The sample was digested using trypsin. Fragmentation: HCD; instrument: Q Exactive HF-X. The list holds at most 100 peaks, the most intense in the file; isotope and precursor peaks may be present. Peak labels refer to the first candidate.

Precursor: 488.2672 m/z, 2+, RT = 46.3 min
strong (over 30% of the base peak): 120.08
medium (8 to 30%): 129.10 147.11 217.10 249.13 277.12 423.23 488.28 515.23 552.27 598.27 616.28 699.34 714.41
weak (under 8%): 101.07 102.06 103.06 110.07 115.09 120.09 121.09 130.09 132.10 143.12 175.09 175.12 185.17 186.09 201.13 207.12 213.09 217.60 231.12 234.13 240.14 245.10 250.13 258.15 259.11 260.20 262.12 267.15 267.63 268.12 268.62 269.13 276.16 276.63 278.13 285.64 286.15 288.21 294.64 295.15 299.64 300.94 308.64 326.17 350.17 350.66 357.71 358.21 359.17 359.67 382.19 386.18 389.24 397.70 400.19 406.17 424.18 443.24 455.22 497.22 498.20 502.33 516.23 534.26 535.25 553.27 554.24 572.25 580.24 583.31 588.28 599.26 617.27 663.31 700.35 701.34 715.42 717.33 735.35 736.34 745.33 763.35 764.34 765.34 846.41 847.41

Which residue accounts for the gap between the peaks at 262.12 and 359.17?
The interval measures 97.05 and matches proline (P), residue mass 97.05.

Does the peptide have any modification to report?
The answer is no.

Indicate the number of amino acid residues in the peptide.
8 residues.

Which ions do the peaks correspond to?
102.06	E immonium
120.08	F immonium
121.09	F immonium isotope
132.10	y1
234.13	a2
245.10	b2-17
260.20	y2
262.12	b2
326.17	int(PDI)
357.71	y6^2
358.21	y6^2 isotope
359.17	b3
389.24	y3
455.22	int(PDIE)
502.33	y4
583.31	int(PDIEK)
714.41	y6
715.42	y6 isotope

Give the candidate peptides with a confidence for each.
- FNPDIEKL - 0.99
Apparently also in the isolation window: ERNDTFFEFEK (3+, m/z 487.90): y1 147.11, y2 276.16, b2 286.15, y3 423.23, b4 515.23, y4 552.27, b5 616.28, y5 699.34, b6 763.35, y6 846.41